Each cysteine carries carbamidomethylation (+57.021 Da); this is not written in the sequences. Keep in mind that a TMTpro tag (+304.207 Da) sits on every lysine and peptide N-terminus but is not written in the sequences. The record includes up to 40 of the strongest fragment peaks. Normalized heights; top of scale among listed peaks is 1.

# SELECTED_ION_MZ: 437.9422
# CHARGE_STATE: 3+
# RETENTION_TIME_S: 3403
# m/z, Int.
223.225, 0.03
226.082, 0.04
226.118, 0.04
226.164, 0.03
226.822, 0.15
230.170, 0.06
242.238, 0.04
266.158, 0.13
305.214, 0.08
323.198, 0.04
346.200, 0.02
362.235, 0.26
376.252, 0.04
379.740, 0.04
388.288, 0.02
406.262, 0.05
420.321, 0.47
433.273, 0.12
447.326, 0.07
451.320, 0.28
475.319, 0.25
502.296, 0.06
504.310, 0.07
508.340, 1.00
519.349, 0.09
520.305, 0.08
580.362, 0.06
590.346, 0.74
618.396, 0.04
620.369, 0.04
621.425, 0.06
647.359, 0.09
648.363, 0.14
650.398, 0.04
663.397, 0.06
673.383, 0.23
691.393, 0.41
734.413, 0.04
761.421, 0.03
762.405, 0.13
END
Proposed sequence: GIDTLGK (95%)
Calculated mass: 1310.8055 Da
Explained intensity: 61%
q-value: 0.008
Protein's organism: Bdellovibrio bacteriovorus
Precursor neutral mass: 1310.805 Da
Fragment assignments: 508.340 -> y2, 590.346 -> b3, 691.393 -> b4, 451.320 -> y1, 362.235 -> b1, 475.319 -> b2, 673.383 -> b4-H2O, 305.214 -> whole tag, 447.326 -> a2, 663.397 -> a4, 621.425 -> y3, 226.164 -> y1^2

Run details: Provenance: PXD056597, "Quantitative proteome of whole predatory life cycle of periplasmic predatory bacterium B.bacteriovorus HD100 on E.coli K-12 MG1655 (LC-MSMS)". Organism(s): Bdellovibrio bacteriovorus HD100. Recorded for this sample: strain: HD100 and K-12 MG1655; material: cell pellet; genotype: wild type; medium: Ca/HEPES buffer. The digesting enzyme was trypsin. Source instrument: Orbitrap Fusion Lumos.